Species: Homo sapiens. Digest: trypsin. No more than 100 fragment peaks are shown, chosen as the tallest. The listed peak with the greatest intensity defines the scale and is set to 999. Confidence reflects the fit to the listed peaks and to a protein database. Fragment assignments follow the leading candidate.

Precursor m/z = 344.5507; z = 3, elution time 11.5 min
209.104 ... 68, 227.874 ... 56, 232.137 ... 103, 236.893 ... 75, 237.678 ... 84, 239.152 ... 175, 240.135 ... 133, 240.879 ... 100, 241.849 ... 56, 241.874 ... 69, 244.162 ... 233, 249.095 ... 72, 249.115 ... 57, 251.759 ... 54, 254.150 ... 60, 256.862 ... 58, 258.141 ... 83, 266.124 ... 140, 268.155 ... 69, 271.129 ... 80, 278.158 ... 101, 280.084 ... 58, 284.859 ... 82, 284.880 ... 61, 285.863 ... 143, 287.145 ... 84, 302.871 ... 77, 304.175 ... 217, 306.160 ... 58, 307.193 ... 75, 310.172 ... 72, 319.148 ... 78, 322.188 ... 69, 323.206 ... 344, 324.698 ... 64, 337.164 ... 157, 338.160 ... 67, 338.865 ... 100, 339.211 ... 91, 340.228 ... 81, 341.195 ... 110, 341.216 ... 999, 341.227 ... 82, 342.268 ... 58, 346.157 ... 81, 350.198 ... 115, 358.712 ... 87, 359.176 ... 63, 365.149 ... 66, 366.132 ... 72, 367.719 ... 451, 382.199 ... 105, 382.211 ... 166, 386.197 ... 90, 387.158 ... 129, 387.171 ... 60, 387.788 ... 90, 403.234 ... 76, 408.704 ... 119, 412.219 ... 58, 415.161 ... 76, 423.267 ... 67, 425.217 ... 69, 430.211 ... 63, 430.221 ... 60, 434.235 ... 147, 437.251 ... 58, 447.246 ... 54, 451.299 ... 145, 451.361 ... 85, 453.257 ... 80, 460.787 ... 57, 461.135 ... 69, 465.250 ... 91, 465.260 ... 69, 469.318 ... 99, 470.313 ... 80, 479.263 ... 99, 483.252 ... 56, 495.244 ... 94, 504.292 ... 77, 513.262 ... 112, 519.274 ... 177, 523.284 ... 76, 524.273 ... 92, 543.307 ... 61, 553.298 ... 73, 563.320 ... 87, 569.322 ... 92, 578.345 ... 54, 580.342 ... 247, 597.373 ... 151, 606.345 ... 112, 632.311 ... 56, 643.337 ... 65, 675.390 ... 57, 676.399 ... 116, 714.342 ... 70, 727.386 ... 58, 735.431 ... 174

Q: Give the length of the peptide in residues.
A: The peptide has 9 residues.

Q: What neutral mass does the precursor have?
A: Computed: 1030.630 Da. Method: (m/z − 1.00728) × 3.

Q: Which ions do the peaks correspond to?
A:
244.162,y2 +PK
341.216,y3 +P
469.318,y4 +K
597.373,y5 +Q
367.719,y6++ +H
403.234,y7++ +A
563.320,b5
323.206,y3-H2O
451.299,y4-H2O
580.342,y5-NH3
322.188,int LAH
465.250,int AHQK

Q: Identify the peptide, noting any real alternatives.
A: LLAHQKPPK [99%]

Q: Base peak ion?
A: The identity of the m/z 341.216 peak is y3: the last 3 residues (PPK), charge 1+.

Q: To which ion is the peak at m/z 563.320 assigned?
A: Assignment for m/z 563.320: b5, i.e. the first 5 residues (LLAHQ), charge 1+.

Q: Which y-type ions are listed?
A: y2, y3, y4, y5, y6 and y7.